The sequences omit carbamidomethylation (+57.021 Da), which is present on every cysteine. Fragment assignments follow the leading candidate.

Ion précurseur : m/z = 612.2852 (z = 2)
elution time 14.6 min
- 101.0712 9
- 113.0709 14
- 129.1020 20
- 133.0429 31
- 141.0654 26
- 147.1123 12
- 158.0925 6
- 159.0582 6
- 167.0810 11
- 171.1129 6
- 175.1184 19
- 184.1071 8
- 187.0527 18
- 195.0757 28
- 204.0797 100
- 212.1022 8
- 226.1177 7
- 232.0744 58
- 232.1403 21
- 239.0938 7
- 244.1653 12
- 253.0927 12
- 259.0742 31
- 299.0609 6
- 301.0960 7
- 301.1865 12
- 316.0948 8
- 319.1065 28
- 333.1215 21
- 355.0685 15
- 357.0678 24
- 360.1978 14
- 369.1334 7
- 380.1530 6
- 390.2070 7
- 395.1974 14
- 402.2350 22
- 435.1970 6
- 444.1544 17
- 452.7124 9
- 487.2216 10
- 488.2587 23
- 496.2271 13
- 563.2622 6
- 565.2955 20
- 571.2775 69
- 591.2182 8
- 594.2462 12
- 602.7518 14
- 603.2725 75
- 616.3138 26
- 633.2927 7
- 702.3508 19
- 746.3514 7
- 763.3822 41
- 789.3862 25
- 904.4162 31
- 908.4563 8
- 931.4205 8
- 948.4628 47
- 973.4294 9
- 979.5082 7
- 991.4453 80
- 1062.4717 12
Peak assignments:
* 175.1184 = y1 +R
* 232.1403 = y2 +G
* 360.1978 = y3 +Q
* 488.2587 = y4 +Q
* 616.3138 = y5 +Q
* 763.3822 = y6 +F
* 948.4628 = y8 +GQ
* 333.1215 = b3 +QM[+15.9949]G
* 158.0925 = y1-NH3
* 746.3514 = y6-NH3
* 212.1022 = b2-CH4SO
* 259.0742 = b2-NH3
* 316.0948 = b3-NH3
* 444.1544 = b4-NH3
* 591.2182 = b5-NH3
* 101.0712 = a1
* 603.2725 = precursor-H2O++
Top candidate: QM[+15.9949]GQFQQQGR, 99%
Mods: oxidation on M2 | Error: +3.7 ppm | Share of listed intensity explained: 30% | Bond coverage: 8 of 9 | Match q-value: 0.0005 | Measured neutral mass: 1222.556 Da | Residues the ladder does not order: Q1-M2

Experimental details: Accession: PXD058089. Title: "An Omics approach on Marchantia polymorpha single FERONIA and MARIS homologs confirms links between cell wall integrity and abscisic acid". The sample comes from Marchantia polymorpha. Conditions of this sample: run type: fraction series; material: thallus with rhizoids; pooled conditions: Tak-1, Tak-2, Mpfer-1, Mpmri-1; extract: strong cation exchange fractionation; fraction: SCX fraction 5. Enzymatic digestion was performed using trypsin. Peptides were fragmented with HCD and the spectra were recorded on Q Exactive Plus.